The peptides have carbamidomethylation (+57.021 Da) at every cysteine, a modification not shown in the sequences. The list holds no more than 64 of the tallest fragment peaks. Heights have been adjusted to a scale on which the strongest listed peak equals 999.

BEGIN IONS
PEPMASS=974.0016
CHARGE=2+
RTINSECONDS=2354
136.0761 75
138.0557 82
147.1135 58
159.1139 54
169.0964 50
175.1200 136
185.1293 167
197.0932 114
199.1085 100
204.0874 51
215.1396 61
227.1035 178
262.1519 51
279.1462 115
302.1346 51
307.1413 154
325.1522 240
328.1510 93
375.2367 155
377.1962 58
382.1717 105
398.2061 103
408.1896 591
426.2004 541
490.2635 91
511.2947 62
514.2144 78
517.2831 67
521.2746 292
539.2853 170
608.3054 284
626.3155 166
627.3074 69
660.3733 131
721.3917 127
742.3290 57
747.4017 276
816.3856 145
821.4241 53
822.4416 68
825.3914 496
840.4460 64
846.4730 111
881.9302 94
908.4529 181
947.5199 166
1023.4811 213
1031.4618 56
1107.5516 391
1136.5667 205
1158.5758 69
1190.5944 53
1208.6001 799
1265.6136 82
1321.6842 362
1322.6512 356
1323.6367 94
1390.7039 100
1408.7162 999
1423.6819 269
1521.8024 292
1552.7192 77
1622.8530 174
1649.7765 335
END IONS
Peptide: LALPETGELDSTTLEAMR 90%
Modifications: none
Chemical formula: C82H139N21O31S
Intensity explained: 23%
Stretches of unproven order: L1-A2, T6-G7, T12-E15, A16-M17
Annotated peaks: 825.39 y15++, 1649.78 y15+, 1423.68 y13+, 1023.48 y9+, 1136.57 y10+, 908.45 y8+, 185.13 b2+, 816.39 y15-H2O++, 175.12 y1+, 881.93 y16++, 328.15 int(PET), 1265.61 y11+, 514.21 int(PETGE), 1552.72 y14+, 377.20 y3+, 821.42 y7+

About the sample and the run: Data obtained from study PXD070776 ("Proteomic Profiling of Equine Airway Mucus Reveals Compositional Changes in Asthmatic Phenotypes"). Species sampled: Equus caballus. The sample: material: airway mucus from bronchoalveolar lavage fluid; extract: Alcian Blue precipitated mucus pellet, FASP tryptic digest. The proteins had been digested by trypsin. Instrument used: Q Exactive HF. Fragmentation used: HCD.